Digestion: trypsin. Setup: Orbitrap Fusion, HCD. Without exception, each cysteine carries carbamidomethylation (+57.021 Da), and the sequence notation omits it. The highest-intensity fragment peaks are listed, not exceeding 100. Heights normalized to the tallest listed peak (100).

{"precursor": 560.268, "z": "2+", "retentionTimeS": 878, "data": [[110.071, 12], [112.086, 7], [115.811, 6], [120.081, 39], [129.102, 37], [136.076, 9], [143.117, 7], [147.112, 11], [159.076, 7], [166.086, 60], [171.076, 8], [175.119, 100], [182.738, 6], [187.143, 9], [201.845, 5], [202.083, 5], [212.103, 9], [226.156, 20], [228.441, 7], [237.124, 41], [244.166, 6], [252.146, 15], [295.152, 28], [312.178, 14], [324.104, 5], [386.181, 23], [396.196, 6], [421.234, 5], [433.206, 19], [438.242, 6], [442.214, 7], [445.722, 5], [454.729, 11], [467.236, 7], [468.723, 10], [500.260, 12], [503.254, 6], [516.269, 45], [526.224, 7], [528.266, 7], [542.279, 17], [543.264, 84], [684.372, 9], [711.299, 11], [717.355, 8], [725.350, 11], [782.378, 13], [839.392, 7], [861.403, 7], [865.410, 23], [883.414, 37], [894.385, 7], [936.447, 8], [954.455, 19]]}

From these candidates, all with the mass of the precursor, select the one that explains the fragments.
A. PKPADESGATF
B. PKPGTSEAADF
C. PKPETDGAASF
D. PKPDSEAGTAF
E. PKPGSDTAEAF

D, PKPDSEAGTAF. Match counts for b and y ions: 6 for A, 4 for B, 5 for C, 10 for D and 7 for E.

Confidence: firm, 99%
Fragment annotation: 166.086 y1 +F, 237.124 y2 +A, 894.385 y9, 226.156 b2 +PK, 438.242 b4 +PD, 725.350 b7 +SEA, 782.378 b8 +G, 883.414 b9 +T, 442.214 b9++, 954.455 b10 +A, 865.410 b9-H2O, 433.206 b9-H2O++, 936.447 b10-H2O, 468.723 b10-H2O++, 120.081 imm F